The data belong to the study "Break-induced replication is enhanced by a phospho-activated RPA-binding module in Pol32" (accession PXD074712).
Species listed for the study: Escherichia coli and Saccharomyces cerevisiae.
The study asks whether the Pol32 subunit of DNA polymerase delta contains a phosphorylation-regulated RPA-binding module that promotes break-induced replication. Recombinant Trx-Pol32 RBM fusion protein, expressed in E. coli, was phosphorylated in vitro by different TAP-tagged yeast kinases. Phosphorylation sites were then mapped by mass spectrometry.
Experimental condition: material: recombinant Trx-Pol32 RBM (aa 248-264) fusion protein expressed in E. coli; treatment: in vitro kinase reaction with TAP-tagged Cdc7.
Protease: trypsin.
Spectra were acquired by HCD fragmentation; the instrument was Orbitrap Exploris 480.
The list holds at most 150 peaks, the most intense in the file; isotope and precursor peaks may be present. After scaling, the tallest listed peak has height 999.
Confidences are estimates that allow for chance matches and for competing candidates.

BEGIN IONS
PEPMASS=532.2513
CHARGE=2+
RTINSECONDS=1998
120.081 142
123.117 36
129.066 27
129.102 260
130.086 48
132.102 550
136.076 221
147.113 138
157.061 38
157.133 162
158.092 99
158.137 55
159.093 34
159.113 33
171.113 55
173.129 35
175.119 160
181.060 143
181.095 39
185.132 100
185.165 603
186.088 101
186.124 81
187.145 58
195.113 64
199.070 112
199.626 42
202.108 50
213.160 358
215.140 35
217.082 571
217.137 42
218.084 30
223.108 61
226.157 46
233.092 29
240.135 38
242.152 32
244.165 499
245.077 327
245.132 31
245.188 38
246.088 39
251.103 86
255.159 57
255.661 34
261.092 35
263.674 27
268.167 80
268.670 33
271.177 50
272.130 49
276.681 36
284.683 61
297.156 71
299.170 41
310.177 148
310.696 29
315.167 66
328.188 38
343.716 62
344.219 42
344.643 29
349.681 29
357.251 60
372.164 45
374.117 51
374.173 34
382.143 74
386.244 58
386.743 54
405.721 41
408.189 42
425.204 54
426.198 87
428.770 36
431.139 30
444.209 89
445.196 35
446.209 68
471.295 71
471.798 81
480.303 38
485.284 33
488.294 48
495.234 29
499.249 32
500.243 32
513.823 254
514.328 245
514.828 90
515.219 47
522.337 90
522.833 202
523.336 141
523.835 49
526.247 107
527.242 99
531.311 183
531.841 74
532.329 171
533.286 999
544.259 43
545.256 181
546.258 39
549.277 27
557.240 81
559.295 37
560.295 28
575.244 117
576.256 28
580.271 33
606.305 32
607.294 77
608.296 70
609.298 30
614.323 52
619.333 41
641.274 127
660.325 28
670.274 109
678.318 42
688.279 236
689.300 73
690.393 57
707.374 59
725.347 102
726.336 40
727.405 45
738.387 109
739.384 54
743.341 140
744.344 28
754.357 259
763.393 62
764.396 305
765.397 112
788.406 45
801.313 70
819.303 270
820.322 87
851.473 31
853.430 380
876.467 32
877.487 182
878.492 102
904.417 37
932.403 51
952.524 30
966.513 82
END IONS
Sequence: DEEGKEMIL
Probability correct: 95%
PTMs: none
Chemical formula: C44H74N10O18S
Theoretical neutral mass: 1062.4903 Da
Error: -2.1 ppm
Intensity explained: 18%
Protein's organism: Escherichia coli
Neutral mass: 1062.488 Da
Termini: one end was not made by the enzyme
Order not fixed by the main ion series: D1-E2, K5-E6
Peak labels: 132.10 y1, 217.08 a2, 218.08 a2 13C, 245.08 b2, 245.19 y2, 297.16 internal EGK-H2O, 315.17 internal EGK, 344.64 b6++, 374.12 b3, 374.17 internal EMI, 431.14 b4, 444.21 internal EEGK, 446.21 internal GKEM, 670.27 b6-H2O, 688.28 b6, 690.39 y6, 801.31 b7-H2O, 819.30 b7, 932.40 b8